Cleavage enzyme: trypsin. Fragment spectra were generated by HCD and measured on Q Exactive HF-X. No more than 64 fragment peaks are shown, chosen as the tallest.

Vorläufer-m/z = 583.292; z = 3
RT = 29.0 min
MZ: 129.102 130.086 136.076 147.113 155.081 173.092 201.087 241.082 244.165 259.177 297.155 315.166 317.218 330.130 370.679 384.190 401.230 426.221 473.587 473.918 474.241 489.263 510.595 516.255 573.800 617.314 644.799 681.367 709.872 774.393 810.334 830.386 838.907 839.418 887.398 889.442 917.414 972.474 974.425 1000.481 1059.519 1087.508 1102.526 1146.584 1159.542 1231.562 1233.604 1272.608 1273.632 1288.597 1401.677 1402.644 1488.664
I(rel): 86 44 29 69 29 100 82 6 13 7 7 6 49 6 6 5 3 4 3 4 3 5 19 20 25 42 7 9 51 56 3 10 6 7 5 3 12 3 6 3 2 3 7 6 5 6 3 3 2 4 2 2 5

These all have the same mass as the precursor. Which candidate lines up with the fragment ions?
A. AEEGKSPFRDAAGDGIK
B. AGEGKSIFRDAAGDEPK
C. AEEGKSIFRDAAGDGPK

A, sequence AEEGKSPFRDAAGDGIK.

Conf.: 99%
Peak annotations: 173.092 (a2); 129.102 (y1-H2O); 201.087 (b2); 147.113 (y1); 774.393 (y15++); 709.872 (y14++); 317.218 (y3); 130.086 (y1-NH3); 617.314 (y12++); 573.800 (y11++); 516.255 (int PFRD); 681.367 (y13++); 297.155 (int EGK-H2O); 330.130 (b3); 838.907 (y16++); 315.166 (int EGK); 1146.584 (y11); 1488.664 (b15); 489.263 (y5); 473.918 (y14+++ iso1); 401.230 (int PFR); 1233.604 (y12); 473.587 (y14+++)